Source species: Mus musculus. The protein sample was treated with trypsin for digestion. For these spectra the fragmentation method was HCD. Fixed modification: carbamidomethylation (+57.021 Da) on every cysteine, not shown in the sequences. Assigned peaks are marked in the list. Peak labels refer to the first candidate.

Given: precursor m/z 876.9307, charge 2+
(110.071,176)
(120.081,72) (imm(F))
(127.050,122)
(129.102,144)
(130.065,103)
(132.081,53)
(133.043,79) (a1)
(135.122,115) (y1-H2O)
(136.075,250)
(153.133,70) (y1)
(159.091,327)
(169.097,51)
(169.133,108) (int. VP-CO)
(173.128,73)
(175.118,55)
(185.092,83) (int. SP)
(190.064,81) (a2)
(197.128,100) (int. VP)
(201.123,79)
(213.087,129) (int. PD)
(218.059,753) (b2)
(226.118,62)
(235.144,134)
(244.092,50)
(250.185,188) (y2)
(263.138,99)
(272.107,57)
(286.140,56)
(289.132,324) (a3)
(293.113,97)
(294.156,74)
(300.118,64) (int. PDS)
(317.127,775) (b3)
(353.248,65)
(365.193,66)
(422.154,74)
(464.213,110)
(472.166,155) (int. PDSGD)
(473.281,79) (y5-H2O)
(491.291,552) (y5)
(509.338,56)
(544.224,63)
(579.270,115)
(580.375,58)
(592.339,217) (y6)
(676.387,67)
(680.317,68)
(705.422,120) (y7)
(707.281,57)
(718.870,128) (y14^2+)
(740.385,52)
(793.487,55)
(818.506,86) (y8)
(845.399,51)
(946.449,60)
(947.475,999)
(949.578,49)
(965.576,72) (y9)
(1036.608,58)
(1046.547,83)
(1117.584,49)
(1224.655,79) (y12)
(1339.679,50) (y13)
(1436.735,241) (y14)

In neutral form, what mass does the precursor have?
M = (m/z − 1.00728) × 2 = 1751.847 Da.

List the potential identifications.
CGVPDSGDFLLTPGSPK[+6.0201]
Probability correct: 99%

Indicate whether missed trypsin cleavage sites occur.
Zero missed sites.

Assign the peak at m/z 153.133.
m/z 153.133 corresponds to y1, i.e. the last residue (K), charge 1+.

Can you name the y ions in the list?
y1, y2, y5, y6, y7, y8, y9, y12, y13 and y14.

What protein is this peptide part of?
Neutrophil collagenase (Mmp8, O70138), residues 91 to 107.